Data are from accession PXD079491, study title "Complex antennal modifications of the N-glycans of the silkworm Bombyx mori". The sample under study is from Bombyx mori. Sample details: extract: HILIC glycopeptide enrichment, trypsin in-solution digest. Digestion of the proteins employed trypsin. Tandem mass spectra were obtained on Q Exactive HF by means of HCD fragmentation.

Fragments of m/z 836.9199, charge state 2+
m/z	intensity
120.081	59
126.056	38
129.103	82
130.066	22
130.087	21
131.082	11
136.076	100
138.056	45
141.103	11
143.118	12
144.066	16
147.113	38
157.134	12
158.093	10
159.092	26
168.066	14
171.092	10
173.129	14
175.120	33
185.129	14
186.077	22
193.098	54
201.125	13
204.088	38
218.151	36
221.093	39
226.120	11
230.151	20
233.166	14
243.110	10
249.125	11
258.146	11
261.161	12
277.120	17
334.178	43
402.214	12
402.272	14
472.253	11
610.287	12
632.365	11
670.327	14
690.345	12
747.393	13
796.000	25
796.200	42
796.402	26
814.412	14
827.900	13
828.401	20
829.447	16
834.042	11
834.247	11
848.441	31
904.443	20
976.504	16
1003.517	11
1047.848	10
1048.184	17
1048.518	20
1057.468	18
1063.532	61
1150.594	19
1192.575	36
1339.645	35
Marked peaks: 147.113 [y1 +K] | 218.151 [y2 +A] | 402.272 [y4 +AI] | 632.365 [y6 +TE] | 747.393 [y7 +D] | 848.441 [y8 +T] | 976.504 [y9 +Q] | 1063.532 [y10 +S] | 1192.575 [y11 +E] | 1339.645 [y12 +F] | 670.327 [y12²⁺] | 221.093 [b2 +GY] | 334.178 [b3 +I] | 610.287 [b5 +FE] | 129.103 [y1-H2O] | 130.087 [y1-NH3] | 201.125 [y2-NH3] | 193.098 [a2] | 827.900 [precursor-H2O²⁺] | 828.401 [precursor-NH3²⁺] | 157.134 [int(AI-CO)] | 185.129 [int(AI)] | 233.166 [int(IF-CO)] | 249.125 [int(FE-CO)] | 261.161 [int(IF)] | 277.120 [int(FE)] | 120.081 [imm F] | 136.076 [imm Y]
Sequence: GYIFESQTDTEAIAK [99%]
Monoisotopic mass: 1671.7992 Da
Precursor error: +15.6 ppm
Explained intensity: 56%
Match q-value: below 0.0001
Protein match: glutamine--fructose-6-phosphate transaminase (isomerizing) (101743496, A0A8R2ALC1)
Location: 134-148
Taxon: Bombyx mori
Residues the ladder does not order: G1-Y2, T10-E11, A12-I13